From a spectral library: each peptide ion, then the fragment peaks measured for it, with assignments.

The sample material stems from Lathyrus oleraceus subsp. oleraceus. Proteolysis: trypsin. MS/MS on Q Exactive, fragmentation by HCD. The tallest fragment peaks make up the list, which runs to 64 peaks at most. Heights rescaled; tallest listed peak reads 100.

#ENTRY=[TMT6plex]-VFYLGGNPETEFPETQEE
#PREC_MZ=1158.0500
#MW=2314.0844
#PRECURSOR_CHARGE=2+
     Product m/z    Rel. Int. (%)       assignment
==================================================
         227.103              100
         476.307               90              b_2
         230.170               87       intact tag
         329.237               82              b_1
         639.371               81              b_3
         310.139               62  internal-PET-18
         980.542               53              b_7
         752.454               48              b_4
         230.113               47
         199.108               39
         328.150               39     internal-PET
         611.375               38              a_3
         301.243               37              a_1
         259.092               36           y_2-18
         195.076               31
         344.212               30
         213.087               26
         387.151               25           y_3-18
         866.496               25              b_6
         286.140               24
         120.081               24       immonium F
         112.076               24
         212.103               23
         241.082               23
         699.424               23
         952.543               22              a_7
         359.155               21     internal-ETQ
         148.060               21              y_1
         457.296               18
         345.176               17
         136.076               16       immonium Y
         438.197               16
         429.302               16
         724.457               15              a_4
         258.109               14
         817.513               14
        1206.643               14              b_9
         175.107               14
         809.472               14              b_5
        1689.574               13
        1694.615               13
         356.162               13  internal-EFP-18
         857.497               13
         119.082               13
         341.144               13     internal-NPE
         770.462               12
         828.486               12
        1651.536               12
         607.287               11
        1087.895               11
         456.210               11    internal-PETQ
         374.171               11     internal-EFP
         324.119               11
         570.383               10
         431.559               10
         330.301               10
         315.396                9
         262.119                9
         286.125                9
         301.694                9
         229.307                8
         188.344                8
         193.503                8
         186.153                8
END
Reliability: firm

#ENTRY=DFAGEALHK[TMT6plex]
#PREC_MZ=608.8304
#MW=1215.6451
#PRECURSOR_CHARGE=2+
     Product m/z    Rel. Int. (%)       assignment
==================================================
         235.108              100              a_2
         376.275               85              y_1
         513.335               69              y_2
         230.170               60       intact tag
         263.103               46              b_2
         110.072               38       immonium H
         257.171               38
         258.108               29     internal-AGE
         120.081               21       immonium F
         187.071               19      internal-GE
         626.418               16              y_3
         697.455               10              y_4
         334.139               10              b_3
         175.087                9
         156.077                9
         329.145                8    internal-AGEA
         304.129                8
         201.087                8      internal-EA
         883.517                7              y_6
         359.214                6
         175.119                6
         217.097                6
         251.150                5      internal-LH
         391.161                5              b_4
         313.712                5
         355.209                5
         248.181                4
         240.098                4  internal-AGE-18
         520.203                4              b_5
         359.249                4           y_1-17
         473.329                4
         313.244                4
         159.076                4   internal-GE-28
         477.782                4          y_7(2+)
         136.076                4
         190.087                4
         219.113                3      internal-FA
         319.129                3
         331.254                3
         576.391                3
         373.134                3
         141.066                3
         201.102                3
         356.207                3
         386.261                3
         508.252                3
         248.166                3
         157.133                3
         213.087                3
         191.118                3   internal-FA-28
         442.264                3          y_6(2+)
         322.187                3     internal-ALH
         375.274                3
         289.118                3
         230.114                3
         188.160                3
         404.747                3       y_5-18(2+)
         492.209                3              a_5
         273.213                3
         316.128                3           b_3-18
         330.269                3
         360.155                3
         447.312                3
         347.123                2
END
Reliability: firm